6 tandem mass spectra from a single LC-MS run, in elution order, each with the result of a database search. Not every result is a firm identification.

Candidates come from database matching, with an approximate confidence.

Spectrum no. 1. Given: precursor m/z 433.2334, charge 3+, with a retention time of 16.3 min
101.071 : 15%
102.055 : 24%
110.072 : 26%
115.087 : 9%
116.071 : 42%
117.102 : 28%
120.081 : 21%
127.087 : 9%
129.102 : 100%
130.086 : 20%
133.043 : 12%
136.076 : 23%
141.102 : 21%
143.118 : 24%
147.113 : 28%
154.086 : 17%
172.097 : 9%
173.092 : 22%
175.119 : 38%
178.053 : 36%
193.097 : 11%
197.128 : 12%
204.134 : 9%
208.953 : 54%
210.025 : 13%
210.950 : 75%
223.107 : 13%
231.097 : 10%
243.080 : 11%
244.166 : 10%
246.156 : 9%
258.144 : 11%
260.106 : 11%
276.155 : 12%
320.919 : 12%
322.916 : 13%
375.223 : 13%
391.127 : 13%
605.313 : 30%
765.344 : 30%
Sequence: no confident match
Neutral mass: 1296.678 Da

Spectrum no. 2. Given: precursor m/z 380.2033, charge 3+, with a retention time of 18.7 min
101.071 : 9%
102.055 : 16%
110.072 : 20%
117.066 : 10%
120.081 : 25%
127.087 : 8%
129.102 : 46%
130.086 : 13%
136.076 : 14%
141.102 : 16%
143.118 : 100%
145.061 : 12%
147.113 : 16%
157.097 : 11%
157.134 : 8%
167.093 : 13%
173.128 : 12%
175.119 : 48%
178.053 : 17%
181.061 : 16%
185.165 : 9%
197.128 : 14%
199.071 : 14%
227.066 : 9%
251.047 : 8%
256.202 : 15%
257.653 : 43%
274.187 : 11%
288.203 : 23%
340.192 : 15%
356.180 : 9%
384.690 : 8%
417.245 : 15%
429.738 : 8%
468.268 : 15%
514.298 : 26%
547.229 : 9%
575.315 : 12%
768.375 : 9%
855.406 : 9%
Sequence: (cam)-IISGGGEGHVR [moderate, 75%]
Neutral mass: 1137.588 Da
Annotation:
imm(E) 102.055
imm(H) 110.072
a(1)+ 143.118
y(1)+ 175.119
a(2)+ 256.202
y(2)+ 274.187
y(7)++ 356.180
y(8)++ 384.690
y(4)+ 468.268
y(8)+ 768.375
y(9)+ 855.406

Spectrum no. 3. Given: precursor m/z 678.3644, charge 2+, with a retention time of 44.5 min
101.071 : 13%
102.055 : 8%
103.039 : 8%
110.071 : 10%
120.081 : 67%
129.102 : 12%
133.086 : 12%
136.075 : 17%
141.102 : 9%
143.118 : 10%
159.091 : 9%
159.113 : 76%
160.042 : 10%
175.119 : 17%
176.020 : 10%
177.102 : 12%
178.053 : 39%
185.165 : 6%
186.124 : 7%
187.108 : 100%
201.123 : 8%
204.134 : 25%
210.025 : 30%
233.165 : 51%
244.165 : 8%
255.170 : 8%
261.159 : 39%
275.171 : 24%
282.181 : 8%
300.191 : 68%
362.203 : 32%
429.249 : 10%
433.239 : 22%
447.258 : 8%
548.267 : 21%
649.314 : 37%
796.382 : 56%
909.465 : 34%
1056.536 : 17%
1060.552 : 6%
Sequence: none found
Neutral mass: 1354.714 Da

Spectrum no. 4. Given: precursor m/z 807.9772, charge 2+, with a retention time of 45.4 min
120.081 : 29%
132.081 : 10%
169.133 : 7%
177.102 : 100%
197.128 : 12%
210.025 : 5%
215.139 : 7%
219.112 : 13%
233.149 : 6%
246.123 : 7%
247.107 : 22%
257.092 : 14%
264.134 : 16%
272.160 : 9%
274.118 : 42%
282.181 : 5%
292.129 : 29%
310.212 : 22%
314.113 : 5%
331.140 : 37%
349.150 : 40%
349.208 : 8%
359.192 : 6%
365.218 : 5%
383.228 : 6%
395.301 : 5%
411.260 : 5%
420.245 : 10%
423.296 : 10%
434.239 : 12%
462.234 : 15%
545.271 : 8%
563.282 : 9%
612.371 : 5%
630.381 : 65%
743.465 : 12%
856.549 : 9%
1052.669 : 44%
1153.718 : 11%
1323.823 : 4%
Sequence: (cam)-FSGLTPVLLPIATTK [moderate, 75%]
Neutral mass: 1613.940 Da
Annotation:
imm(F) 120.081
internal PV-CO 169.133
a(1)+ 177.102
internal PV 197.128
internal LT 215.139
a(2)+ 264.134
internal GLT 272.160
b(2)-H2O+ 274.118
internal PIA 282.181
b(2)+ 292.129
internal PVL 310.212
b(3)-H2O+ 331.140
b(3)+ 349.150
y(3)+ 349.208
internal SGLT 359.192
internal PIAT 383.228
internal LTPV 411.260
y(4)+ 420.245
internal PVLL 423.296
a(4)+ 434.239
b(4)+ 462.234
b(5)-H2O+ 545.271
b(5)+ 563.282
y(6)-H2O+ 612.371
y(6)+ 630.381
y(7)+ 743.465
y(8)+ 856.549
y(10)+ 1052.669
y(11)+ 1153.718
y(13)+ 1323.823

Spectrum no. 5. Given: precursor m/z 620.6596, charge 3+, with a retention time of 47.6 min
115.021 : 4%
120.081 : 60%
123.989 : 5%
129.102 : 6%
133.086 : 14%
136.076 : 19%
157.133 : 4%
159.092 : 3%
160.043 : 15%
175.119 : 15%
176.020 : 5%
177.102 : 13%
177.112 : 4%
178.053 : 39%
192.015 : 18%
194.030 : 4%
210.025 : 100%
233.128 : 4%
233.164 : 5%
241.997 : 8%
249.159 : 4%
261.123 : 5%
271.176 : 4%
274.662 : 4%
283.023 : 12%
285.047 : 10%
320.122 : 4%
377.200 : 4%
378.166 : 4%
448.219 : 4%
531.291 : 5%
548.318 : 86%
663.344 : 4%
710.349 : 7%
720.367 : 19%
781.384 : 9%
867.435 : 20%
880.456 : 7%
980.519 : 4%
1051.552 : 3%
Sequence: (cam)-FKDYVVALFGDPYIR [moderate, 70%]
Neutral mass: 1858.957 Da
Annotation:
imm(F) 120.081
imm(Y) 136.076
y(1)+ 175.119
a(1)+ 177.102
internal PY-CO 233.128
internal PY 261.123
y(2)-NH3+ 271.176
y(4)++ 274.662
internal FGD 320.122
internal DYV 378.166
b(3)+ 448.219
y(4)-NH3+ 531.291
y(4)+ 548.318
y(5)+ 663.344
b(5)+ 710.349
y(6)+ 720.367
y(7)+ 867.435
b(7)+ 880.456
y(8)+ 980.519
y(9)+ 1051.552

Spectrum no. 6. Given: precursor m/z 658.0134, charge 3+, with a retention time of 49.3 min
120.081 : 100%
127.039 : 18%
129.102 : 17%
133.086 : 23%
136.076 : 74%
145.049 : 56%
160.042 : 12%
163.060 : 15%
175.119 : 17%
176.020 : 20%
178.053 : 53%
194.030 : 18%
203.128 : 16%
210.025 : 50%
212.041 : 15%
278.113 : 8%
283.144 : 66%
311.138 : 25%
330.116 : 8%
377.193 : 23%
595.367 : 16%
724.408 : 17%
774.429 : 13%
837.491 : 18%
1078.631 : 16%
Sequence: FYNPGSLDQLLELLH(cam)R [very low, 35%]
Neutral mass: 1971.018 Da
Annotation:
imm(F) 120.081
imm(Y) 136.076
y(1)+ 175.119
internal YN 278.113
a(2)+ 283.144
b(2)+ 311.138
y(4)+ 595.367
y(5)+ 724.408
y(13)++ 774.429
y(6)+ 837.491
y(8)+ 1078.631

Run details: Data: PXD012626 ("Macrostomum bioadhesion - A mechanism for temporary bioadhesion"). The origin of the sample is Macrostomum lignano. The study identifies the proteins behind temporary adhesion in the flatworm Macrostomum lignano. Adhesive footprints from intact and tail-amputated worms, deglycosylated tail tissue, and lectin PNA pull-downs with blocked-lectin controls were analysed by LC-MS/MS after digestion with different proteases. Footprint, tail tissue or PNA pull-down proteins reduced (DTT), alkylated (iodoacetamide), digested with trypsin, chymotrypsin, V8, LysC or LysN, ZipTip C18 cleanup; nano-HPLC C18 column coupled to Q Exactive. Recorded for this sample: strain: DV1; material: adhesive footprints. The sample was digested using trypsin. The spectra come from Q Exactive, and fragmentation was by HCD.